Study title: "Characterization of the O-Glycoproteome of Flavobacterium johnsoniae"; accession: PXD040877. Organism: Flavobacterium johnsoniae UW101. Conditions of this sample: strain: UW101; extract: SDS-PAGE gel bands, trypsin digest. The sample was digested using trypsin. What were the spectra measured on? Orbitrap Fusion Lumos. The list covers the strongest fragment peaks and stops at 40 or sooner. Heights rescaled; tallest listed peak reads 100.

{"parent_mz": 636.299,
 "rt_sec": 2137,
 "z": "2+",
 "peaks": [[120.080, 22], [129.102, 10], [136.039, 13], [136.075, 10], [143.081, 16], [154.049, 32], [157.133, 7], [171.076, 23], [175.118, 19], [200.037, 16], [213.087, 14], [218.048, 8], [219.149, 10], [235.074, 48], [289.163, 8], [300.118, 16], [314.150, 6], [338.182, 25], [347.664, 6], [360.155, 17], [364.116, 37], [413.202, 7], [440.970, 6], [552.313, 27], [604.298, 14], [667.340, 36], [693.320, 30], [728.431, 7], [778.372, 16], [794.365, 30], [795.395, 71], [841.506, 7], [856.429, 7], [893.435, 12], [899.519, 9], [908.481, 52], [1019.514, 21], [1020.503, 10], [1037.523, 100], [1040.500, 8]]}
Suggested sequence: SM[Oxidation]ELQDTYLR
Conf.: 99%
Mods: oxidation on M2
Chemical formula: C53H86N14O20S
Monoisotopic mass: 1270.5864 Da
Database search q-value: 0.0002
Protein match: Type I phosphodiesterase/nucleotide pyrophosphatase (Fjoh_0023, A5FP14)
Protein positions: 307-316
Observed mass: 1270.583 Da
Annotated peaks: 1037.52 = y8, 795.40 = y6, 908.48 = y7, 235.07 = b2, 364.12 = b3, 667.34 = y5, 552.31 = y4, 171.08 = b2-CH4SO, 1019.51 = y8-H2O, 175.12 = y1, 778.37 = y6-NH3, 300.12 = b3-CH4SO, 604.30 = precursor-CH4SO++, 1020.50 = y8-NH3, 136.08 = imm Y, 413.20 = b4-CH4SO